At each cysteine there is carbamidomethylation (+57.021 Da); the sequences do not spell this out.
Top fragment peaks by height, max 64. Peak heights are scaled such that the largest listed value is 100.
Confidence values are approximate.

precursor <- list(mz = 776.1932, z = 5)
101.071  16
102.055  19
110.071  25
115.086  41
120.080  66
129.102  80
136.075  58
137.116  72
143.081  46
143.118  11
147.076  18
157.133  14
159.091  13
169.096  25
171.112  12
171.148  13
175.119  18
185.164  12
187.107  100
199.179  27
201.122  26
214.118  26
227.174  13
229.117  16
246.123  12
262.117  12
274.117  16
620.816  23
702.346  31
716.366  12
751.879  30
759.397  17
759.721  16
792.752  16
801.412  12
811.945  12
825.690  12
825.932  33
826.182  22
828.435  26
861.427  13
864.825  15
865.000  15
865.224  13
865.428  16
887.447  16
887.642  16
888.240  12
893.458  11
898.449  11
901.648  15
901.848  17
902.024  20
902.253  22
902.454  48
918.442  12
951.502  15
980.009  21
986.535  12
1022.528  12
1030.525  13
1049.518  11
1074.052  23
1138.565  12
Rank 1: PSKIKWGDAGAEYVVESTGVFTTMEKAGAHLQGGAKR
Match probability: 0.90
Mods: none
Precursor mass error: -8.6 ppm
Explained intensity: 32%
Protein: Glyceraldehyde-3-phosphate dehydrogenase (GAPDH, P04406)
Order taken from the database: P1-E12, V20-F21, T22-K36
Annotated peaks:
| m/z | ion |
|---|---|
| 175.12 | y1+ +R |
| 828.44 | y16++ |
| 951.50 | y18++ +VF |
| 980.01 | y19++ +G |
| 1030.53 | y20++ +T |
| 1074.05 | y21++ +S |
| 716.37 | y21+++ |
| 1138.57 | y22++ +E |
| 759.40 | y22+++ |
| 620.82 | b12++ |
| 702.35 | b13++ +Y |
| 751.88 | b14++ +V |
| 801.41 | b15++ +V |
| 893.46 | y17-NH3++ |
| 1022.53 | b10-H2O+ |
| 101.07 | imm. Q |
| 102.06 | imm. E |
| 110.07 | imm. H |
| 120.08 | imm. F |
| 136.08 | imm. Y |
| 159.09 | imm. W |

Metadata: The sample is from Homo sapiens. Sample conditions: material: cell lysate; method: SILAC, Q Exactive; silac pair: MCF-10A vs MCF-7. Ions fragmented via HCD.